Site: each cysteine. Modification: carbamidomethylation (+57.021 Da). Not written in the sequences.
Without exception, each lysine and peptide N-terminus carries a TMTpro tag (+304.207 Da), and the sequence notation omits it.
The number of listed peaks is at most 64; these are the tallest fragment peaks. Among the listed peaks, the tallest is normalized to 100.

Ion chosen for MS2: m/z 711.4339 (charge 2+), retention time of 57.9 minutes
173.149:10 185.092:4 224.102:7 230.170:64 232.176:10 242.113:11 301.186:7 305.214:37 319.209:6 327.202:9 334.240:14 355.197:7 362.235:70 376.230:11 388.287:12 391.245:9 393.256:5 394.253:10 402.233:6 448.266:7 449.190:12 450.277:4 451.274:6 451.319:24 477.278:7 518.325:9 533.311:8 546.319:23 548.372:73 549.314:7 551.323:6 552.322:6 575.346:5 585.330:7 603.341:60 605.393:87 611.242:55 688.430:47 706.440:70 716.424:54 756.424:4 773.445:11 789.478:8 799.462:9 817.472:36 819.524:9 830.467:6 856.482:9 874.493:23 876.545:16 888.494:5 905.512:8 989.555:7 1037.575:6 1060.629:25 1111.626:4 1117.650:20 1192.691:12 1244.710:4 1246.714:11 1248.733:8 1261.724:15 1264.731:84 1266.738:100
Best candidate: GPSGLTGPK
Estimated probability: 99%
Also possible: none
Mods: only the fixed ones | Formula: C51[13C]14H110N12[15N]4O18 | Precursor mass error: -0.2 ppm | Bonds covered: 7 of 8 | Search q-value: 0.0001 | Species: Mus musculus | Precursor neutral mass: 1420.853 Da
Fragment annotation: [(451.319, "y1 +K"), (548.372, "y2 +P"), (605.393, "y3 +G"), (706.440, "y4 +T"), (819.524, "y5 +L"), (876.545, "y6 +G"), (1060.629, "y8 +PS"), (362.235, "b1 +G"), (546.319, "b3 +PS"), (603.341, "b4 +G"), (716.424, "b5 +L"), (817.472, "b6 +T"), (874.493, "b7 +G"), (688.430, "y4-H2O"), (585.330, "b4-H2O"), (799.462, "b6-H2O"), (856.482, "b7-H2O"), (334.240, "a1"), (518.325, "a3"), (575.346, "a4"), (789.478, "a6"), (185.092, "internal PS"), (224.102, "internal PSG-H2O"), (242.113, "internal PSG"), (355.197, "internal PSGL"), (305.214, "cleaved tag")]

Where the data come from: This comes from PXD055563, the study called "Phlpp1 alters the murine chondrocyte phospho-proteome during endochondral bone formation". The origin of the sample is Mus musculus. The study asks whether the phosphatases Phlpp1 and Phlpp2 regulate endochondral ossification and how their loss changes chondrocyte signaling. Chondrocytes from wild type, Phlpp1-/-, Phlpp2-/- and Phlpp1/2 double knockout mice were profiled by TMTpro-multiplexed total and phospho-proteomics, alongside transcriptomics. Experimental condition: material: chondrocytes; extract: total protein (unenriched); fraction: 11. Protein cleavage by trypsin. The peptides were measured on Orbitrap Fusion Lumos.